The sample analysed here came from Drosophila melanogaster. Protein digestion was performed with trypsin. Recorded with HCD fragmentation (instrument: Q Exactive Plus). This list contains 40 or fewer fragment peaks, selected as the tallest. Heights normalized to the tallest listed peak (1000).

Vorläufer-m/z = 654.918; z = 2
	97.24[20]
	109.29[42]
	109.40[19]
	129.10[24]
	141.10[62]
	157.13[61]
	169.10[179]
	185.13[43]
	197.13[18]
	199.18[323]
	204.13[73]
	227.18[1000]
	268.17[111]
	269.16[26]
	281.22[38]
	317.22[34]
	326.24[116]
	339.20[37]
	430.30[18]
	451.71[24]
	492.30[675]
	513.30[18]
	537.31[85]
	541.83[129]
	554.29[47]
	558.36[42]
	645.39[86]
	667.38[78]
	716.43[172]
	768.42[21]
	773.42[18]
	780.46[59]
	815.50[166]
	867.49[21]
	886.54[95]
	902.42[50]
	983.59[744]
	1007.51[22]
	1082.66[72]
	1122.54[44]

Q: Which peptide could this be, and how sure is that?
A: ILVPAVASGAIIGK, 0.99

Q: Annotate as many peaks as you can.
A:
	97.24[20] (unassigned)
	109.29[42] (unassigned)
	109.40[19] (unassigned)
	129.10[24] (y1-H2O)
	141.10[62] (int PA-CO)
	157.13[61] (int AI-CO)
	169.10[179] (int PA)
	185.13[43] (int AI)
	197.13[18] (int VP)
	199.18[323] (a2)
	204.13[73] (y2)
	227.18[1000] (b2)
	268.17[111] (int VPA)
	269.16[26] (unassigned)
	281.22[38] (unassigned)
	317.22[34] (y3)
	326.24[116] (b3)
	339.20[37] (int PAVA)
	430.30[18] (y4)
	451.71[24] (unassigned)
	492.30[675] (y11^2+)
	513.30[18] (unassigned)
	537.31[85] (unassigned)
	541.83[129] (y12^2+)
	554.29[47] (unassigned)
	558.36[42] (y6)
	645.39[86] (y7)
	667.38[78] (unassigned)
	716.43[172] (y8)
	768.42[21] (unassigned)
	773.42[18] (unassigned)
	780.46[59] (unassigned)
	815.50[166] (y9)
	867.49[21] (unassigned)
	886.54[95] (y10)
	902.42[50] (unassigned)
	983.59[744] (y11)
	1007.51[22] (unassigned)
	1082.66[72] (y12)
	1122.54[44] (unassigned)

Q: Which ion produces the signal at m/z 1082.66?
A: The ion at m/z 1082.66 is y12, corresponding to the last 12 residues (VPAVASGAIIGK), charge 1+.